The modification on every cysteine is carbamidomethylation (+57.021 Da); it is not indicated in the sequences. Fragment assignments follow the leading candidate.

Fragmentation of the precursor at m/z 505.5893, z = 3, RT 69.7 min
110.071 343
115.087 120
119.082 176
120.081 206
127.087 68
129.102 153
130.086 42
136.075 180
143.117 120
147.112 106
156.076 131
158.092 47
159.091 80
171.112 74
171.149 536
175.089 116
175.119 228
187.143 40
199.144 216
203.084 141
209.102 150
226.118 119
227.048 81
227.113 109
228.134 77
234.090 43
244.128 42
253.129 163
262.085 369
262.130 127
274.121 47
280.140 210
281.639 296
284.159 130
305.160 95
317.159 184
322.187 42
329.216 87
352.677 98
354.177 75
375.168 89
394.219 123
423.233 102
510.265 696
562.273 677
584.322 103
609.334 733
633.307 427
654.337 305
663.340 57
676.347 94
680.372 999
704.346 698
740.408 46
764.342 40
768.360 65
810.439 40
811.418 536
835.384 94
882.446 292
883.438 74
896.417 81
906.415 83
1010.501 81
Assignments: 175.119 (y1), 322.187 (y2), 423.233 (y3), 510.265 (y4), 609.334 (y5), 680.372 (y6), 811.418 (y7), 882.446 (y8), 1010.501 (y10), 209.102 (b2), 280.140 (b3), 253.129 (b5^2), 562.273 (b6), 281.639 (b6^2), 633.307 (b7), 317.159 (b7^2), 704.346 (b8), 352.677 (b8^2), 835.384 (b9), 906.415 (b10), 158.092 (y1-NH3), 305.160 (y2-NH3), 663.340 (y6-NH3), 262.130 (b3-H2O), 676.347 (a8), 143.117 (int AV-CO), 171.112 (int AV), 175.089 (int AM-CO), 203.084 (int AM), 226.118 (int PQ), 274.121 (int AAM), 354.177 (int APQG), 110.071 (Imm-H), 120.081 (Imm-F)
Plausible peptides:
#1 HAAPQGAAMAVSTFR (0.99)
Theoretical neutral mass: 1513.7460 Da
Error: +0.1 ppm
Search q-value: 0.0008
Precursor neutral mass: 1513.746 Da
Termini: one end was not made by the enzyme
Order not shown by the fragments: H1-A2, P4-Q5

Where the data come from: Proteins were subjected to digestion with trypsin. Data were collected on Q Exactive Plus.